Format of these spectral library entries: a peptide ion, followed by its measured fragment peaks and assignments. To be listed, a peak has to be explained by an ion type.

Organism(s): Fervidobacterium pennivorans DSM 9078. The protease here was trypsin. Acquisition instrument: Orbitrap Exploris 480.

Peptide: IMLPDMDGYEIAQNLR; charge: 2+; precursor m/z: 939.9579
136.076 30 immonium Y
175.119 48 y1
213.087 39 int PD
217.137 88 a2
243.134 15 int EI
245.132 98 b2
459.153 26 int PDMD
601.343 31 y5
714.429 25 y6
761.353 38 y13(2+)
843.474 33 y7
1006.525 17 y8
1063.553 63 y9
1178.578 42 y10
1309.622 30 y11
1424.645 24 y12
1521.695 100 y13
Match probability: 99%

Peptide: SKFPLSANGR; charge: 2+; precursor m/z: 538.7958
120.081 19 immonium F
175.119 9 y1
183.149 5 int PL-CO
198.124 6 b2-H2O
199.107 2 b2-NH3
211.144 2 int PL
216.134 35 b2
245.128 3 int FP
345.192 13 b3-H2O
357.698 11 y7(2+)
363.202 24 b3
417.219 3 y4
431.233 4 y8(2+)
483.255 4 int PLSAN
504.252 13 y5
617.337 11 y6
697.364 4 y7-NH3
714.388 100 y7
844.438 3 y8-NH3
861.458 33 y8
Match probability: 99%

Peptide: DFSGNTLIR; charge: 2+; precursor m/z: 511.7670
120.081 68 immonium F
158.093 3 y1-NH3
175.119 22 y1
199.180 5 int LI-CO
227.175 4 int LI
235.108 100 a2
263.102 14 b2
288.202 4 y2
401.287 4 y3
502.337 8 y4
616.377 8 y5
673.398 25 y6
742.426 5 y7-H2O
743.406 6 y7-NH3
760.430 75 y7
Match probability: 99%